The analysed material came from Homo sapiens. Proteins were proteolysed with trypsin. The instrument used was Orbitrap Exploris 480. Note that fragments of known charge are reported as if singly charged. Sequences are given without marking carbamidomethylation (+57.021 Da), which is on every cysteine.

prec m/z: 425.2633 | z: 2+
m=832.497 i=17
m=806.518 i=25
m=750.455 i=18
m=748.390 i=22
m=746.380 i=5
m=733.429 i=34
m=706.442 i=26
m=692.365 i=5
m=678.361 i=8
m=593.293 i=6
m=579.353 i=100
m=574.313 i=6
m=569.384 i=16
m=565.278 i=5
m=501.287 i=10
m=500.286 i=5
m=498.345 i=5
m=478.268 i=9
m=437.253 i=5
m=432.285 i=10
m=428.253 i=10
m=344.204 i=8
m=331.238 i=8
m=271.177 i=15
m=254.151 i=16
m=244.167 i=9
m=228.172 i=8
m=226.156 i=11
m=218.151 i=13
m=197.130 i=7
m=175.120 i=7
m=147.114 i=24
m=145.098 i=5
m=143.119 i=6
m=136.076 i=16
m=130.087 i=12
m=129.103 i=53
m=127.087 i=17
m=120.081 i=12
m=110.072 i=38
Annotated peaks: y1 +K = 147.114; y2 +A = 218.151; y3 +L = 331.238; y4 +T = 432.285; y5 +F = 579.353; y6 +K[+43.0058] = 750.455; b2 +VK[+43.0058] = 271.177; y1-H2O = 129.103; y1-NH3 = 130.087; y6-NH3 = 733.429; b2-NH3 = 254.151; b4-H2O = 501.287; F immonium = 120.081
Top candidate: VK[+43.0058]FTLAK, 0.90
Modifications: carbamylation on K2; Molecular formula: C40H68N10O10; Theoretical neutral mass: 848.5120 Da; Error: +0.1 ppm; Bonds covered: 6 of 6; Protein: Small ribosomal subunit protein uS4 (RPS9, P46781); Location: 46-52; Observed mass: 848.512 Da; Residues whose order the peaks leave open: none